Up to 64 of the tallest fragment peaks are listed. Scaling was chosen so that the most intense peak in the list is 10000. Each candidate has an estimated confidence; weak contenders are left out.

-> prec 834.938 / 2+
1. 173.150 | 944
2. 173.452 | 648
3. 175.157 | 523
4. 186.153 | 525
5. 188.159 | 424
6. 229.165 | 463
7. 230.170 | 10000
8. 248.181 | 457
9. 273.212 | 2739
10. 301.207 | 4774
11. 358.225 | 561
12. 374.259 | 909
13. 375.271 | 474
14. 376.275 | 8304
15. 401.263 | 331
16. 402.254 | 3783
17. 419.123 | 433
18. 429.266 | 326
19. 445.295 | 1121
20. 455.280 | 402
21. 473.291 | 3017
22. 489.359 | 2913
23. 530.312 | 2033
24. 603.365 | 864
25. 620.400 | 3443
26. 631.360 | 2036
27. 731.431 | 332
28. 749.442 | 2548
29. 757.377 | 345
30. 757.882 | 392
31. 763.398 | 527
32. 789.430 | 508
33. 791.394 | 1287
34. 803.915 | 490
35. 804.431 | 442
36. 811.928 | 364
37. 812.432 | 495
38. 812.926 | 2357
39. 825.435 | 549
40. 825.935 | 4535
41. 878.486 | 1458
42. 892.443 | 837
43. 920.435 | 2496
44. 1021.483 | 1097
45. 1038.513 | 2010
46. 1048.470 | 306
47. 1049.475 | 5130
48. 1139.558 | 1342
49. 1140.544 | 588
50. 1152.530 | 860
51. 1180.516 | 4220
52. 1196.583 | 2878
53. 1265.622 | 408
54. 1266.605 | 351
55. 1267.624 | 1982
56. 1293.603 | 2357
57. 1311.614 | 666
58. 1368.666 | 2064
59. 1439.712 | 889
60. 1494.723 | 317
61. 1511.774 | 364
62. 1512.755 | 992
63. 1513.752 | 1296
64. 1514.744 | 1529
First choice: [TMT6plex]-ATAGTC[Carbamidomethyl]EEMIK[TMT6plex]
Match confidence: weak
Other candidates: [TMT6plex]-ATAGTC[Carbamidomethyl]EEMLK[TMT6plex] [weak]
Assignments (first sequence): intact tag at 230.170, a1 at 273.212, b1 at 301.207, a2 at 374.259, y1 at 376.275, b2 at 402.254, internal-C[Carbamidomethyl]EE at 419.123, a3 at 445.295, b3-H2O at 455.280, b3 at 473.291, y2 at 489.359, b4 at 530.312, a5 at 603.365, y3 at 620.400, b5 at 631.360, y4-H2O at 731.431, y4 at 749.442, a6 at 763.398, b6 at 791.394, precursor-H2O(2+) at 825.935, y5 at 878.486, a7 at 892.443, b7 at 920.435, y6-NH3 at 1021.483, y6 at 1038.513, b8 at 1049.475, y7 at 1139.558, b9 at 1180.516, y8 at 1196.583, y9 at 1267.624, b10 at 1293.603, y10 at 1368.666

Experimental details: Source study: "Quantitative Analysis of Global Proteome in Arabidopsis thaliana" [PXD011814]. The material is from Arabidopsis thaliana. Sample details: material: seedling. Digestion: trypsin. The instrument in this experiment was Q Exactive; ions were fragmented by HCD.